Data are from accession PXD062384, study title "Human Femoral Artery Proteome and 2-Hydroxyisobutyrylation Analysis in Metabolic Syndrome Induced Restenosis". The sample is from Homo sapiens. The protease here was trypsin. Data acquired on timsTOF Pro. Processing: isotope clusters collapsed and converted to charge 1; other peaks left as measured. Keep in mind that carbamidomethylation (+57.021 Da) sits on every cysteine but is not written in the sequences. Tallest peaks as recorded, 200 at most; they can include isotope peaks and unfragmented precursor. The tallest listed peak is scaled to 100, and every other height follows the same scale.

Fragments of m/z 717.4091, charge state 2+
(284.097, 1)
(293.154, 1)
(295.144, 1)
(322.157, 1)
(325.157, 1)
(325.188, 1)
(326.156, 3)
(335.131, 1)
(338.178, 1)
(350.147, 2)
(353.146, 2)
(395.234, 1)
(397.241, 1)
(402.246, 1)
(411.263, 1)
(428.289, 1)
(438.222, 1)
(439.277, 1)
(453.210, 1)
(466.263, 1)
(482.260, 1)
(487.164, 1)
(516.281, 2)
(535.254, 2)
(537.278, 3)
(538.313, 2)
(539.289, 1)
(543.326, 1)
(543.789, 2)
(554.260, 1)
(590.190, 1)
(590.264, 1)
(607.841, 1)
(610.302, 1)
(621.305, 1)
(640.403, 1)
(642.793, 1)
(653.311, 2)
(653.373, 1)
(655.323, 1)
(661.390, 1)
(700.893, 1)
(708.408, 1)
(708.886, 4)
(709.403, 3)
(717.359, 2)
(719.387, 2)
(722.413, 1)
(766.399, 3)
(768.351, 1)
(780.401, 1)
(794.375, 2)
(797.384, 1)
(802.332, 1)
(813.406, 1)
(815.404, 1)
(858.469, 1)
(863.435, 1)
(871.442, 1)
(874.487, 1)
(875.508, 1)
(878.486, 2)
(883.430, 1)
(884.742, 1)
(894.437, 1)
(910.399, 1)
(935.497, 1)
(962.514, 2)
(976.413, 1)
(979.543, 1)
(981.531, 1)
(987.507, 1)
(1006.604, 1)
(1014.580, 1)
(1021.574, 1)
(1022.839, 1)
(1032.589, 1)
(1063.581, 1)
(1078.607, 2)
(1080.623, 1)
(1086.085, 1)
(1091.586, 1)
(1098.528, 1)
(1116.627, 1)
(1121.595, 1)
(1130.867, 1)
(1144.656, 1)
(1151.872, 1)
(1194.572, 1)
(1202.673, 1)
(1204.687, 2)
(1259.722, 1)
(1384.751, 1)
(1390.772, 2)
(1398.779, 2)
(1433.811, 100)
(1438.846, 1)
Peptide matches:
1. QTIIVVLENVQR plus a sodium ion in place of a proton (+21.982 Da), site not determined (30%)
2. anything else (70%)
Precursor neutral mass: 1432.804 Da
Fragment annotation: 325.19 b3-H2O | 402.25 y3 | 516.28 y4 | 538.31 b5-NH3 | 653.37 y11^2 | 708.41 precursor-H2O^2 | 708.89 precursor-NH3^2 | 780.40 y6 | 1032.59 b9 | 1204.69 y10 | 1259.72 b11 | 1433.81 precursor